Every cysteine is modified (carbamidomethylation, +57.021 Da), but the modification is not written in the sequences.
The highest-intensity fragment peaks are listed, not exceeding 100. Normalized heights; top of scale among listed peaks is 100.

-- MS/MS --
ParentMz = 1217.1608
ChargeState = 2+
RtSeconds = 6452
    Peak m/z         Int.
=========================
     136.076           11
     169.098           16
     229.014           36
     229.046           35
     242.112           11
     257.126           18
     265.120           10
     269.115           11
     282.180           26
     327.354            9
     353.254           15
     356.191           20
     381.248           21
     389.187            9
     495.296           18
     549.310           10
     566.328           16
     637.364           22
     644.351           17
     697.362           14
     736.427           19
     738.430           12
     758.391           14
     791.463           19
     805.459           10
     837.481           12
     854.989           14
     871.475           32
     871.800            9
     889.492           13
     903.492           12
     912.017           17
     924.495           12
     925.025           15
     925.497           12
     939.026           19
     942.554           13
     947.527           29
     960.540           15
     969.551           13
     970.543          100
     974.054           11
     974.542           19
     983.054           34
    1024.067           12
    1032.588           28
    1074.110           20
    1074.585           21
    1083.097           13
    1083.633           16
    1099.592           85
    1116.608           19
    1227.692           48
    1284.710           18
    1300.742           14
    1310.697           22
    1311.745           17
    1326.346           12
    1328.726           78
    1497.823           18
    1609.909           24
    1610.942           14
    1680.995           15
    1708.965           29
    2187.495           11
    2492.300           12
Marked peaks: 136.08: Y immonium, 169.10: internal PA, 242.11: b2, 257.13: internal NAA, 265.12: internal TY, 269.12: y2, 282.18: internal PAL, 356.19: internal VNAA, 381.25: internal PALV, 389.19: b3, 495.30: internal PALVN, 566.33: internal PALVNA, 644.35: b5, 758.39: b6, 805.46: b14 2+, 854.99: b15 2+, 871.48: b7, 903.49: b16-NH3 2+, 912.02: b16 2+, 939.03: b17-NH3 2+, 942.55: a8, 947.53: b17 2+, 970.54: b8, 974.05: b18-H2O 2+, 974.54: b18-NH3 2+, 983.05: b18 2+, 1024.07: b19-NH3 2+, 1032.59: b19 2+, 1074.11: b20-H2O 2+, 1074.59: b20-NH3 2+, 1083.10: b20 2+, 1099.59: b9, 1227.69: b10, 1300.74: a11, 1310.70: b11-H2O, 1328.73: b11, 1609.91: b14, 1708.97: b15
Possible identities:
#1 [+42.0106]-AQFVRNLVEKTPALVNAAVTYS | 0.99
Modifications: acetylation on the N-terminus | Calculated mass: 2432.3064 Da | Precursor mass error: +0.3 ppm | Bond coverage: 16 of 21 | Species: Homo sapiens | Observed mass: 2432.307 Da

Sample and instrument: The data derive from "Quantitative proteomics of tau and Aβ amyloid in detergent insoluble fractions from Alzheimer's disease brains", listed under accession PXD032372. The biological source of the sample is Homo sapiens. Sample conditions: material: frontal cortex; clinical group: Alzheimer's disease. Digestion of the proteins employed Lys-N. MS/MS on Orbitrap Eclipse, fragmentation by HCD.